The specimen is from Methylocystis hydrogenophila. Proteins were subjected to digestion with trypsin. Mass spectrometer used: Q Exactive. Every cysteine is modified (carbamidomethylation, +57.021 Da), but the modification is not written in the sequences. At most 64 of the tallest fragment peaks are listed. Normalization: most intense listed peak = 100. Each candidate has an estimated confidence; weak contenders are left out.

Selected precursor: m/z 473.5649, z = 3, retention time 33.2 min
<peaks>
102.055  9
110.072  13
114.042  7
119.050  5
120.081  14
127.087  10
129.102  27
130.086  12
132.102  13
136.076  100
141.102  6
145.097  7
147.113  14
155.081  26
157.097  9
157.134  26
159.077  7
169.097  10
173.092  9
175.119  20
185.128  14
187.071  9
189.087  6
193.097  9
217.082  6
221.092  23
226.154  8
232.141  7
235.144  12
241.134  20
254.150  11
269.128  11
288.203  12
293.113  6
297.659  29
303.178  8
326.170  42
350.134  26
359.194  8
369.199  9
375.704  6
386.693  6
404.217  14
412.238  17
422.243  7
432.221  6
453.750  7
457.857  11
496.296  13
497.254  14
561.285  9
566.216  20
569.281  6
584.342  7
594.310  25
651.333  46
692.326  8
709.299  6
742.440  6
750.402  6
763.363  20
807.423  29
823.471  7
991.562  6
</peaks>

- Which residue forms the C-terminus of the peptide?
  R, arginine.

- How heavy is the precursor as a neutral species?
  The expression (m/z − 1.00728) × 3 evaluates to 1417.673 Da.

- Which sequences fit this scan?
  {"YGEYVGVGPGAHGR": 0.99}

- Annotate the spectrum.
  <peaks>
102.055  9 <Imm-E>
110.072  13 <Imm-H>
114.042  7 <?>
119.050  5 <?>
120.081  14 <?>
127.087  10 <int(GP-CO)>
129.102  27 <int(VG-CO)>
130.086  12 <?>
132.102  13 <?>
136.076  100 <Imm-Y>
141.102  6 <?>
145.097  7 <?>
147.113  14 <?>
155.081  26 <int(GP)>
157.097  9 <int(VG)>
157.134  26 <?>
159.077  7 <int(GE-CO)>
169.097  10 <?>
173.092  9 <?>
175.119  20 <y1>
185.128  14 <?>
187.071  9 <int(GE)>
189.087  6 <?>
193.097  9 <a2>
217.082  6 <?>
221.092  23 <b2>
226.154  8 <?>
232.141  7 <y2>
235.144  12 <?>
241.134  20 <?>
254.150  11 <int(VGP)>
269.128  11 <?>
288.203  12 <?>
293.113  6 <int(EY)>
297.659  29 <y6++>
303.178  8 <?>
326.170  42 <y7++>
350.134  26 <b3>
359.194  8 <?>
369.199  9 <y3>
375.704  6 <y8++>
386.693  6 <?>
404.217  14 <y9++>
412.238  17 <?>
422.243  7 <?>
432.221  6 <?>
453.750  7 <y10++>
457.857  11 <?>
496.296  13 <?>
497.254  14 <y5>
561.285  9 <?>
566.216  20 <?>
569.281  6 <?>
584.342  7 <?>
594.310  25 <y6>
651.333  46 <y7>
692.326  8 <?>
709.299  6 <?>
742.440  6 <?>
750.402  6 <y8>
763.363  20 <?>
807.423  29 <y9>
823.471  7 <?>
991.562  6 <?>
</peaks>
Probable second peptide in the scan: ATPGVPAPAAPKPDK, 3+, precursor 472.93. Ions: y1 147.113, b2 173.092, y3 359.194, y5 584.342, y8 823.471, y10 991.562